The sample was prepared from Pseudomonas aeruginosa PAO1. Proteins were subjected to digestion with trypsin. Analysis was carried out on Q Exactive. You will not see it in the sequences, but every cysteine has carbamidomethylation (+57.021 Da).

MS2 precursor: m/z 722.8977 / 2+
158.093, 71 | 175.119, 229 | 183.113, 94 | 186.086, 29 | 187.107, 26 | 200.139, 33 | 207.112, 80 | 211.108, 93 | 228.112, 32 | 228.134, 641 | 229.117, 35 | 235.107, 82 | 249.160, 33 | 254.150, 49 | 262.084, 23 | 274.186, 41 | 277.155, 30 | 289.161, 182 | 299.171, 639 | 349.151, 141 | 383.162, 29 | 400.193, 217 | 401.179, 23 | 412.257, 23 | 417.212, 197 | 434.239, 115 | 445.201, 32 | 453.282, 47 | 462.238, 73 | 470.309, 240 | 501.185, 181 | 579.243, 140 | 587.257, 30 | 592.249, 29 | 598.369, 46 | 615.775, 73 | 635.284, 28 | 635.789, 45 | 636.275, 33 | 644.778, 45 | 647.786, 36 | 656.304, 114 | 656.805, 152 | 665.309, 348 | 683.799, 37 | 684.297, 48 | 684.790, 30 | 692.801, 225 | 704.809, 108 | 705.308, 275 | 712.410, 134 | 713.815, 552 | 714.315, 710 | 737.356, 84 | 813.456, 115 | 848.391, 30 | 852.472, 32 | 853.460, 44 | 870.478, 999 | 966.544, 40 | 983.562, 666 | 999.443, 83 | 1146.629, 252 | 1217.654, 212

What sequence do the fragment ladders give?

Precursor m/z = 722.8977, charge = 2+, neutral mass = 1443.781 Da.

Series: y; read from: C-terminus; start: water plus a proton (19.018):
y1 175.119: +156.101 = R
y2 274.186: +99.067 = V
y4 470.309: +196.123 = a gap that fits P + V (order open)
y5 598.369: +128.060 = Q
y6 712.410: +114.041 = N
y7 813.456: +101.046 = T
y8 870.478: +57.022 = G
y9 983.562: +113.084 = L/I
y10 1146.629: +163.067 = Y
y11 1217.654: +71.025 = A
The gap from the last y ion to the whole peptide (MH+) is 227.13, which corresponds to a gap that fits A + R, or L/I + N, or Q + V (order open)

Reading the b ions from the N-terminus, with a proton (1.007) as the start:
b2 228.134: +227.127 = a gap that fits A + R, or L/I + N, or Q + V (order open)
b3 299.171: +71.037 = A
b4 462.238: +163.067 = Y

What the steps support is [gap 227.127]AYLGTNQ[gap 196.123]VR; they leave the rest open. Mass does not tell L from I, so L stands for either.

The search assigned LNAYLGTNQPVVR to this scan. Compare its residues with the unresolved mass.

- LN: calculated 227.127, observed 227.127
- PV: calculated 196.121, observed 196.123
The peptide's calculated mass is 1443.783 Da.

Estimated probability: 0.99
Fragment annotation: 175.119 y1 | 274.186 y2 | 470.309 y4 | 598.369 y5 | 712.410 y6 | 813.456 y7 | 870.478 y8 | 983.562 y9 | 1146.629 y10 | 1217.654 y11 | 228.134 b2 | 299.171 b3 | 462.238 b4 | 158.093 y1-NH3 | 453.282 y4-NH3 | 852.472 y8-H2O | 853.460 y8-NH3 | 966.544 y9-NH3 | 211.108 b2-NH3 | 200.139 a2 | 434.239 a4 | 186.086 internal-NA | 207.112 internal-AY-CO | 235.107 internal-AY | 249.160 internal-YL-CO | 277.155 internal-YL | 349.151 internal-NAY | 401.179 internal-GTNQ